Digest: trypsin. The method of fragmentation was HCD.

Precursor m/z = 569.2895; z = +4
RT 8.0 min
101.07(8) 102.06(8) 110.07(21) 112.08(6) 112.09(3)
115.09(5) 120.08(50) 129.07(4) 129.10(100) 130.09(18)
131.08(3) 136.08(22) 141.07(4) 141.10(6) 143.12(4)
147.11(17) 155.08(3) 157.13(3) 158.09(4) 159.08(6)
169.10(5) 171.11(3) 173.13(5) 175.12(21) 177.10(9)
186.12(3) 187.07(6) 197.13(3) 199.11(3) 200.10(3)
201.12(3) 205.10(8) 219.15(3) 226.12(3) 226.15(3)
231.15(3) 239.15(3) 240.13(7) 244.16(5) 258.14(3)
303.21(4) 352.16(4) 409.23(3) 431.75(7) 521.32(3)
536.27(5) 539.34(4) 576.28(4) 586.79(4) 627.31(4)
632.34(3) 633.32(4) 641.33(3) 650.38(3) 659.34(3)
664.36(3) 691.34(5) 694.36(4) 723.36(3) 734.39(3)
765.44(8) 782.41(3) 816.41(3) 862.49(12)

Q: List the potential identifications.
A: KFGFVDAQKEDM(ox)PPEHVRK - confident

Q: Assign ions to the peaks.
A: immonium Q = 101.07; immonium E = 102.06; immonium H = 110.07; immonium R-NH3 = 112.09; immonium F = 120.08; y1-H2O = 129.10; y1-NH3 = 130.09; y1 = 147.11; b3-H2O++ = 158.09; y2 = 303.21; int. FGF = 352.16; y7++ = 431.75; y4 = 539.34; y10++ = 627.31; y11++ = 691.34; b6 = 694.36; y6 = 765.44; y7 = 862.49

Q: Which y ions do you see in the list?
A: y1, y2, y4, y6, y7, y10 and y11.

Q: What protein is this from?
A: Pre-mRNA-processing-splicing factor 8 (PRPF8, Q6P2Q9), residues 50 to 68.

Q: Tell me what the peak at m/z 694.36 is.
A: m/z 694.36 is due to b6, that is, the first 6 residues (KFGFVD), charge 1+.